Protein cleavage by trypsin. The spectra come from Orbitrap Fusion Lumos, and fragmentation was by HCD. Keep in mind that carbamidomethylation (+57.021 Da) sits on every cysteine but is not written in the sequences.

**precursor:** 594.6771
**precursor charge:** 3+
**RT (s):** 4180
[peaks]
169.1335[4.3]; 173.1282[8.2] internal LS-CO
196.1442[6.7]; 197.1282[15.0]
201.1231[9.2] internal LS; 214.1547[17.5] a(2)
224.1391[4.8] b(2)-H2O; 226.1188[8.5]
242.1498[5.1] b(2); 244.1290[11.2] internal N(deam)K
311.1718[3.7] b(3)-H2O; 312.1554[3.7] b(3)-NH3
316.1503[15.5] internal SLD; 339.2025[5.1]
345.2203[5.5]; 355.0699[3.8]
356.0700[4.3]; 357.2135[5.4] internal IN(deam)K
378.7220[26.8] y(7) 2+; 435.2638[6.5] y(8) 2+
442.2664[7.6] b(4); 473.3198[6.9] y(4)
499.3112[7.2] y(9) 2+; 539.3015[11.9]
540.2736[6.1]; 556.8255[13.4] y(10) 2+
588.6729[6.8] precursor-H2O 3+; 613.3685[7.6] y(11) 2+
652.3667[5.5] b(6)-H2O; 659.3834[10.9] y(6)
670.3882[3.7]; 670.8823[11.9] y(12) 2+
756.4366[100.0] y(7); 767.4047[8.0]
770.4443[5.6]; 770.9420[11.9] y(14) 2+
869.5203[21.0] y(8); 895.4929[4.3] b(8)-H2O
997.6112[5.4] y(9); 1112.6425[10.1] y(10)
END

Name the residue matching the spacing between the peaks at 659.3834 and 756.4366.
Observed 97.0532, residue mass 97.0528, matched to proline (P).

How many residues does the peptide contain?
The peptide has 16 residues.

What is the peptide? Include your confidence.
QLSLDIN(deam)KLPGEKLGR 0.99

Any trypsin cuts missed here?
Missed cleavage count: 2; located after K8 and K13.

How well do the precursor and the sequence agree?
Computed m/z 594.6755, giving +2.7 ppm error.

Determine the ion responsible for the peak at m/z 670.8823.
The annotation at m/z 670.8823 is y(12) 2+, which stands for the last 12 residues (DINKLPGEKLGR), charge 2+.